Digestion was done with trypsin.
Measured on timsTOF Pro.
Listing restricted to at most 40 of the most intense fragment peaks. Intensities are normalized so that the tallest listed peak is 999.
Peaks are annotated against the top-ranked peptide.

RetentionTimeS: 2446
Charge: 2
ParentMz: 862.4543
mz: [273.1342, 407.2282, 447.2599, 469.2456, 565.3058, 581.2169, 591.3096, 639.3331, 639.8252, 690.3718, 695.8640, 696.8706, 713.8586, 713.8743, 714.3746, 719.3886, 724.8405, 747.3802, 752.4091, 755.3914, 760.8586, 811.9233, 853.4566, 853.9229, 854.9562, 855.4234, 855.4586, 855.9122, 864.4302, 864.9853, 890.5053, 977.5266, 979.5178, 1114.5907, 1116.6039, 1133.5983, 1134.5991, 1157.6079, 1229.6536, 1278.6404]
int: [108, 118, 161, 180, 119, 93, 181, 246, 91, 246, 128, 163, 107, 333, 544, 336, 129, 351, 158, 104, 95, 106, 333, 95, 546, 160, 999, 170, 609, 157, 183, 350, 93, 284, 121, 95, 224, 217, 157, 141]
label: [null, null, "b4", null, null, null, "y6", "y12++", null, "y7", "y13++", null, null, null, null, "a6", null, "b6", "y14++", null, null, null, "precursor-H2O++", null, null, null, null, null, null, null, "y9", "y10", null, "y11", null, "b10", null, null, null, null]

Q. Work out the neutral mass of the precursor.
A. In daltons, 1722.894, from (m/z − 1.00728) × 2.

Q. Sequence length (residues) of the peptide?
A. A total of 16 residues.

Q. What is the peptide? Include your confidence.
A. YGLIYHSSLVGQTSAK [99%]

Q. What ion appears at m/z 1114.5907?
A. m/z 1114.5907 corresponds to y11, i.e. the last 11 residues (HSSLVGQTSAK), charge 1+.

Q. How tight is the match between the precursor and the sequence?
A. From the calculated m/z, 862.4543, an error of 0.0 ppm follows.

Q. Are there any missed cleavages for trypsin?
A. No site was missed.

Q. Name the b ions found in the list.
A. b4, b6 and b10.